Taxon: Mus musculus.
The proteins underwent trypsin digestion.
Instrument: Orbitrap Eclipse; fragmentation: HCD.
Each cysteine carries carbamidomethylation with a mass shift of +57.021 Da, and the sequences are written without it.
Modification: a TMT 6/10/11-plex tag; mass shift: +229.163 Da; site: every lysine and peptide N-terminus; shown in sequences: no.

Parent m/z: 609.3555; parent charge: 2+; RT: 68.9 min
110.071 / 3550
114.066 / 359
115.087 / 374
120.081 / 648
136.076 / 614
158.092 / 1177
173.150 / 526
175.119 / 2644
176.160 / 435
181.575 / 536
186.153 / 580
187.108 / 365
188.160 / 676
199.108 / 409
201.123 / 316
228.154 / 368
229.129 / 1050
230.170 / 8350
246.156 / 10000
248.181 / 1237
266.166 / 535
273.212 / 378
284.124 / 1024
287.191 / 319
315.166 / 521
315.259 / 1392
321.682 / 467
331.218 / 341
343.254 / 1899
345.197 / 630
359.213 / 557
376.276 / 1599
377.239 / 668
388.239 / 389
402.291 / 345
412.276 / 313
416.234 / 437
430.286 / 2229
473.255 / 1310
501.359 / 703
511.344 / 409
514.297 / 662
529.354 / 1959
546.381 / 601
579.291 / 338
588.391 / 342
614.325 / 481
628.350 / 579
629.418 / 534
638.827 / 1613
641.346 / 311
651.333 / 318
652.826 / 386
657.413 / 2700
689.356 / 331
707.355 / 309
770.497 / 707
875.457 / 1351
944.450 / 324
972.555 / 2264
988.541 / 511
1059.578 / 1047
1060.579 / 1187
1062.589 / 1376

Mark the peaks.
175.12 (y1); 246.16 (y2); 689.36 (y6); 875.46 (y8); 343.25 (b1); 430.29 (b2); 529.35 (b3); 657.41 (b4); 770.50 (b5); 972.56 (b7); 158.09 (y1-NH3); 229.13 (y2-NH3); 412.28 (b2-H2O); 511.34 (b3-H2O); 315.26 (a1); 402.29 (a2); 501.36 (a3); 629.42 (a4); 187.11 (int. SV); 201.12 (int. LS); 315.17 (int. SVQ); 230.17 (intact tag)

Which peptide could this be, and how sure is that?
LSVQLSDAR - confident, 99%